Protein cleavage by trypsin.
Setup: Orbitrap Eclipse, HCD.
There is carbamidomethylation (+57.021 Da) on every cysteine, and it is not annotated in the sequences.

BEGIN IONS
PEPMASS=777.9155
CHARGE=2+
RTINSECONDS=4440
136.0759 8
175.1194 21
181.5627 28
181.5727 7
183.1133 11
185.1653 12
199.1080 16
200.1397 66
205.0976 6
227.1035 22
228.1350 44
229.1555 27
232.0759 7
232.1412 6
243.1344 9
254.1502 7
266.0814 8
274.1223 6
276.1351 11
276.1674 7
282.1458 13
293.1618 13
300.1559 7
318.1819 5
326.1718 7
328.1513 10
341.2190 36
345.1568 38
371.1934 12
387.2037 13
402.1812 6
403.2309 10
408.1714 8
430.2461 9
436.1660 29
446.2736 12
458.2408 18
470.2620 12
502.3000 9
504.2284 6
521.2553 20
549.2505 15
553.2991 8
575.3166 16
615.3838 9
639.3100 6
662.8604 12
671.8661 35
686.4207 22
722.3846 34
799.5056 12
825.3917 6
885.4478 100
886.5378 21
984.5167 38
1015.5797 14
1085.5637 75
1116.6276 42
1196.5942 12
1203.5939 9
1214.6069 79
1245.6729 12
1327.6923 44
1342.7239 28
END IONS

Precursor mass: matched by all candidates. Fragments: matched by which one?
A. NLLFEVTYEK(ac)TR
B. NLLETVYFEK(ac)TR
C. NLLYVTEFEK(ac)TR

B; NLLETVYFEK(ac)TR.

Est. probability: 99%
Peak assignments: 175.1194 [y1] | 276.1674 [y2] | 446.2736 [y3] | 575.3166 [y4] | 722.3846 [y5] | 885.4478 [y6] | 984.5167 [y7] | 1085.5637 [y8] | 1214.6069 [y9] | 1327.6923 [y10] | 228.1350 [b2] | 341.2190 [b3] | 470.2620 [b4] | 1196.5942 [y9-H2O] | 553.2991 [b5-H2O] | 200.1397 [a2] | 243.1344 [internal LE] | 282.1458 [internal EK(ac)-H2O] | 300.1559 [internal EK(ac)] | 136.0759 [immonium Y]